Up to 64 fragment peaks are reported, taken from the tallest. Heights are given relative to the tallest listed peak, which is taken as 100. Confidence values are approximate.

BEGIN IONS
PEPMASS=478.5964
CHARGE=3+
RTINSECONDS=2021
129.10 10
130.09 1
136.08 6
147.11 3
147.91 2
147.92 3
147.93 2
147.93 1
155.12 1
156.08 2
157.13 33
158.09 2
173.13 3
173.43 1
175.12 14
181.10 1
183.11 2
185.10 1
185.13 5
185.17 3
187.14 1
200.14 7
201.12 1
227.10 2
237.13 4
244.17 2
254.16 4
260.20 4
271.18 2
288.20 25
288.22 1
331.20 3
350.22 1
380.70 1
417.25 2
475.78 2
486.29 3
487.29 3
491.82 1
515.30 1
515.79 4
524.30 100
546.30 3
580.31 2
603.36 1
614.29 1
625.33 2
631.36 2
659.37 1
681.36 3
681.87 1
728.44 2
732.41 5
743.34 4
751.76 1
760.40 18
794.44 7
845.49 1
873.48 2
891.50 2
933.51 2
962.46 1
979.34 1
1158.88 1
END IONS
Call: ALSDPRLTYEIR [very high]
Mods: none
Calculated mass: 1432.7674 Da
Matched intensity: 73%
Cleavages seen: 10 of 11
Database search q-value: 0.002
Observed mass: 1432.767 Da
Cleavage: one end was not made by the enzyme
Marked peaks:
524.30	y8++
157.13	a2
288.20	y2
760.40	internal PRLTYE
175.12	y1
794.44	y6
136.08	Imm-Y
185.13	b2
515.79	y8-NH3++
254.16	internal PR
681.36	y5
173.13	internal LS-CO
158.09	y1-NH3
631.36	internal PRLTY
271.18	y2-NH3
244.17	a3
933.51	y7-NH3
580.31	y4
625.33	y10++
417.25	y3
475.78	y7++
183.11	internal LS-H2O
515.30	y8-H2O++
681.87	y11++
201.12	internal LS

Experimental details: The enzyme used for digestion was trypsin. MS2 spectra: HCD, acquired on Orbitrap Fusion.